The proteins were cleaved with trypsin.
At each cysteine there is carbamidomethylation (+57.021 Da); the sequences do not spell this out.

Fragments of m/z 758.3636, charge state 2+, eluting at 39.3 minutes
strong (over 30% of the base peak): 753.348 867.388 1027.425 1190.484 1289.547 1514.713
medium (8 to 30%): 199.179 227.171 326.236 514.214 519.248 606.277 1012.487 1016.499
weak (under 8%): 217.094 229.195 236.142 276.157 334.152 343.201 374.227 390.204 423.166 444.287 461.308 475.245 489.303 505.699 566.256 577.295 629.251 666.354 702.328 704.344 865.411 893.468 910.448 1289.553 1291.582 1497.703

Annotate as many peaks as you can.
a2	199.18
b2	227.17
b3	326.24
y3	390.20
VYC internal	423.17
a4	461.31
b4	489.30
y8-NH3++	505.70
y8++	514.21
y4	519.25
y5	606.28
y6	753.35
y7	867.39
b7	910.45
y8	1027.43
y9	1190.48
y10	1289.55

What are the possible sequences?
LIVYCNFSENTR
Certainty: 0.99

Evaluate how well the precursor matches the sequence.
Theoretical m/z 758.3667; mass error -4.0 ppm.